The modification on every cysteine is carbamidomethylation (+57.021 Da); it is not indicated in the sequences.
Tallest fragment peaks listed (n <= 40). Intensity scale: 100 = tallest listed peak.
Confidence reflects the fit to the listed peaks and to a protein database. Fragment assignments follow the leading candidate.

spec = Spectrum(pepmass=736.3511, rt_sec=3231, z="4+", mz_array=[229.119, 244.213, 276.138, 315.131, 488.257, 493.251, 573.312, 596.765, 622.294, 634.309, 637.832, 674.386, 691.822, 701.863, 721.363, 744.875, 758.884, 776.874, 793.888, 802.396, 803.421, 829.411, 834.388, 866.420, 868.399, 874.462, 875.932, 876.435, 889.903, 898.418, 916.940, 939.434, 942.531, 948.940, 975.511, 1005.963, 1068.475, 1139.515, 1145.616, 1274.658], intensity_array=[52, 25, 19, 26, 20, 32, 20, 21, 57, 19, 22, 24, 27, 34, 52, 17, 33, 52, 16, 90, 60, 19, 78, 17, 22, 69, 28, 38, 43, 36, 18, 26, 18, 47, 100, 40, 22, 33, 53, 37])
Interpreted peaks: b2 at 229.119, int. M[Oxidation]K at 276.138, int. GAEG at 315.131, y8 2+ at 488.257, y10 2+ at 573.312, b10 2+ at 596.765, y11 2+ at 637.832, y5 at 674.386, y13 2+ at 701.863, y14 2+ at 758.884, y15-NH3 2+ at 793.888, y15 2+ at 802.396, y6 at 803.421, b7 at 829.411, y7 at 874.462, y16 2+ at 875.932, y16 2+ M+1 at 876.435, y8 at 975.511, y10 at 1145.616, y11 at 1274.658
Sequence: VEM[Oxidation]KPVEM[Oxidation]DTFSNGAEGLTAEEELRK 0.90
Calculated monoisotopic mass: 2941.3685 Da
Mass error: +2.3 ppm
Explained intensity: 53%
Source protein: AP-3 complex subunit delta (EHI_164810, C4M1X4)
Residues: 707-732
Protein's organism: Entamoeba histolytica
Observed mass: 2941.375 Da
Order not shown by the fragments: V1-E2, M3-E7, M8-T10, G14-A15, G17-L18, E22-K26

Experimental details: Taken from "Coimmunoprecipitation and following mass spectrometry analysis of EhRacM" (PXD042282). Species sampled: Entamoeba histolytica HM-1:IMSS. Conditions of this sample: strain: HM-1:IMSS; material: trophozoites; genotype: HA-EhRacM overexpression; treatment: DSP crosslinking; medium: BIS medium; extract: anti-HA co-immunoprecipitation eluate. Proteins were digested with trypsin. Acquisition was done on Orbitrap Fusion Lumos.